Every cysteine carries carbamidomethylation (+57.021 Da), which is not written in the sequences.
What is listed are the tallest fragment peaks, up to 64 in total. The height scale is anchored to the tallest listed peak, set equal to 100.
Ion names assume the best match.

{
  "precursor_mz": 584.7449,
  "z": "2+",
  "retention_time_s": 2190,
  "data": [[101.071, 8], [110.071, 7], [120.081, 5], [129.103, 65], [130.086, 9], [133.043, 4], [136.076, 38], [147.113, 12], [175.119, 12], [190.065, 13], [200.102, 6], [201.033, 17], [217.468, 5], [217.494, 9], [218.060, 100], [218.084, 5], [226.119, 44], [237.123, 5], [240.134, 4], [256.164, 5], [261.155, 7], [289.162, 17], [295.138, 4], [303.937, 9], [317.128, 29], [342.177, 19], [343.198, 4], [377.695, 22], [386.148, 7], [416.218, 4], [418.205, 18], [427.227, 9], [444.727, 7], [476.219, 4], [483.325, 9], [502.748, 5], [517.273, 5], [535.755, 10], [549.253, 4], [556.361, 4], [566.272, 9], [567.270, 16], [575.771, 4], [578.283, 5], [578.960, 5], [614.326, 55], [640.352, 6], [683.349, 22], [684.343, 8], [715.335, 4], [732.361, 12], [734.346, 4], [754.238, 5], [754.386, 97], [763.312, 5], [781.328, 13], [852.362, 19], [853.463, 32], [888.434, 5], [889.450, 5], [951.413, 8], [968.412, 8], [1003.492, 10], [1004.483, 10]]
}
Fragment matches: 133.043: immonium C(cam) | 175.119: y1 | 190.065: a2 | 218.060: b2 | 289.162: y3 | 317.128: b3 | 342.177: y7-H3PO4 2+ | 377.695: y8-H3PO4 2+ | 418.205: y4 | 427.227: y9-H3PO4 2+ | 476.219: y9 2+ | 517.273: y5 | 535.755: p-H3PO4 2+ | 614.326: y6 | 683.349: y7-H3PO4 | 754.386: y8-H3PO4 | 763.312: y7-H2O | 781.328: y7 | 852.362: y8
Best candidate: GCVAS(+79.97)PVEGGR
Confidence: 99%
Elemental formula: C43H74N15O19PS | Calculated monoisotopic mass: 1167.4744 Da | Share of listed intensity explained: 51% | Bond coverage: 8 of 10 | Protein match: Synaptopodin-2 (Synpo2, Q91YE8) | Taxon: Mus musculus | Neutral mass: 1167.475 Da | Stretches of unproven order: G1-C2

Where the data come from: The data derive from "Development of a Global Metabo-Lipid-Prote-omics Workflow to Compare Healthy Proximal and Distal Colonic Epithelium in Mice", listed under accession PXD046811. Taxonomy: Mus musculus. Experimental condition: genotype: wild type; health: healthy. Proteins were digested with trypsin. Tandem mass spectra were obtained on Q Exactive HF-X by means of HCD fragmentation.